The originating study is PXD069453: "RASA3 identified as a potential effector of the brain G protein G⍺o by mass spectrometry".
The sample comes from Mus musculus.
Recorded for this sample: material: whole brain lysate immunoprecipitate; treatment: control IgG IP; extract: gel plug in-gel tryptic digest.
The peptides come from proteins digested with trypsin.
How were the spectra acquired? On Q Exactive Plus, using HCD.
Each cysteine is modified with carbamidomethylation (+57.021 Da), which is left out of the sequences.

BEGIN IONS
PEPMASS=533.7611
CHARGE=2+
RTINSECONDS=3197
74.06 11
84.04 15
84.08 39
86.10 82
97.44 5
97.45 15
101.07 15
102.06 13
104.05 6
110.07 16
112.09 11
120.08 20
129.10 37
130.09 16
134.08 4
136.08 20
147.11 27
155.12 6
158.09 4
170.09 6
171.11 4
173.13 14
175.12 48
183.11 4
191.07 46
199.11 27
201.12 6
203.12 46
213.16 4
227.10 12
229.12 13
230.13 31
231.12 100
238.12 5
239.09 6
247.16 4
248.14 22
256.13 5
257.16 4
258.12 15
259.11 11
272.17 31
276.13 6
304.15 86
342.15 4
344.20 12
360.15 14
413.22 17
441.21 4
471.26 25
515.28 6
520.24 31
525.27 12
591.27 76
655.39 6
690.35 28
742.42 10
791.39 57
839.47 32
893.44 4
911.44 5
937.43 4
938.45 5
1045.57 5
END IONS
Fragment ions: imm T 74.06; imm E-H2O 84.04; a1+ 101.07; imm E 102.06; imm R-NH3 112.09; imm F 120.08; y1-NH3+ 158.09; y1+ 175.12; a2+ 248.14; b2-H2O+ 258.12; b2-NH3+ 259.11; b2+ 276.13; b3-NH3+ 360.15; y4+ 520.24; y5+ 591.27; y6+ 690.35; y7+ 791.39; y8+ 938.45
Putative peptide: QFTVASEER (prob. 99%)
Mods: none
Elemental formula: C45H71N13O17
Monoisotopic mass: 1065.5091 Da
Error: -1.3 ppm
Share of listed intensity explained: 32%
Cleavages seen: 6 of 8
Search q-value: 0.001
Protein's organism: Mus musculus